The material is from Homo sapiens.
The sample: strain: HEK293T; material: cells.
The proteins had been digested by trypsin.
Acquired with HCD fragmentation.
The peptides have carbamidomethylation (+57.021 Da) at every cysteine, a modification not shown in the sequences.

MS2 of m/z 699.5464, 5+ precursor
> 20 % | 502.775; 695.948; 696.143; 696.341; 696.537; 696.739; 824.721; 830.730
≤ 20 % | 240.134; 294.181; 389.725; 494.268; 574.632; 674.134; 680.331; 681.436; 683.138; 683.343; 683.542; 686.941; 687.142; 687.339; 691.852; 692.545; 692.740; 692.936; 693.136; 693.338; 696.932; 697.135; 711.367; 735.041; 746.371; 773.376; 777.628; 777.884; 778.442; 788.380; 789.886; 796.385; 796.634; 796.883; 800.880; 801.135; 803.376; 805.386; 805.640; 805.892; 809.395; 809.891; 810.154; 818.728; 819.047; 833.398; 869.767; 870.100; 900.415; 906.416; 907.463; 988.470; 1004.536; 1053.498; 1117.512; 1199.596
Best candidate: EKEEEELM(ox)EKPQKETKKDEDPENKIEFK (0.90)
Mods: oxidation on M8
Elemental formula: C149H241N37O57S
Calculated monoisotopic mass: 3492.6818 Da
Mass error: +4.0 ppm
Bonds covered: 7 of 27
Organism: Homo sapiens
Order not shown by the fragments: E1-E6, M8-K10, P11-K16, K17-D20, P21-E22, N23-E26, F27-K28
Identified fragments:
mz,ion
240.134,b2-H2O
294.181,y2
389.725,y6++
502.775,y8++
695.948,precursor-H2O^5
696.143,precursor-NH3^5
696.341,precursor-NH3^5 M+1
696.537,precursor-NH3^5 M+2
696.739,precursor-NH3^5 M+3
711.367,internal PENKIE
735.041,y18+++
746.371,y12++
778.442,y6
830.730,b20+++
869.767,y21+++
870.100,y21+++ M+1
907.463,y22+++
1004.536,y8